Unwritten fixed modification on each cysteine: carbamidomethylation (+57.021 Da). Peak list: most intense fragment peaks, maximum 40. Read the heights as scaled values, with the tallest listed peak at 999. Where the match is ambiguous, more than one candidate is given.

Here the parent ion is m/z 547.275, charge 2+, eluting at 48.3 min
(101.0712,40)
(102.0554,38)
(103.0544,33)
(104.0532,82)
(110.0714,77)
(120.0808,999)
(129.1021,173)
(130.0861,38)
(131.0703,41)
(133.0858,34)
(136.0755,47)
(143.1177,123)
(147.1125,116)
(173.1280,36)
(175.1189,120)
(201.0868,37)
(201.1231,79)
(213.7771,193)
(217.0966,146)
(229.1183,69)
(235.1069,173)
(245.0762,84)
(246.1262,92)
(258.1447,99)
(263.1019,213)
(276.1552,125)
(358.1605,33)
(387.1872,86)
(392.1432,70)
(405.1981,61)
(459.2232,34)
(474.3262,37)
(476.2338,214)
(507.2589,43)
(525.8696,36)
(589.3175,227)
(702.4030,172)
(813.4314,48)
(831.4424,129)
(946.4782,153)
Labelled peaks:
Imm-E	102.0554
Imm-F	120.0808
y1-H2O+	129.1021
y1-NH3+	130.0861
y1+	147.1125
AE internal	201.0868
a2+	235.1069
DQ[+0.9840] internal	245.0762
y2-H2O+	258.1447
b2+	263.1019
y2+	276.1552
DQ[+0.9840]L internal	358.1605
y3-H2O+	387.1872
b3+	392.1432
y3+	405.1981
y4+	476.2338
y5+	589.3175
y6+	702.4030
y7-H2O+	813.4314
y7+	831.4424
y8+	946.4782
Potential peptides:
1. FDQ[+0.9840]LLAEEK [0.99]
PTMs: deamidation on Q3
Molecular formula: C49H76N10O18
Share of listed intensity explained: 71%
Bond coverage: 8 of 8
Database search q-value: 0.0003
Observed mass: 1092.535 Da
Order not fixed by the main ion series: none

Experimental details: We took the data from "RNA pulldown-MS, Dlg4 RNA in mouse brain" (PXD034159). Sample species: Mus musculus. The protease here was trypsin. The data come from Q Exactive HF.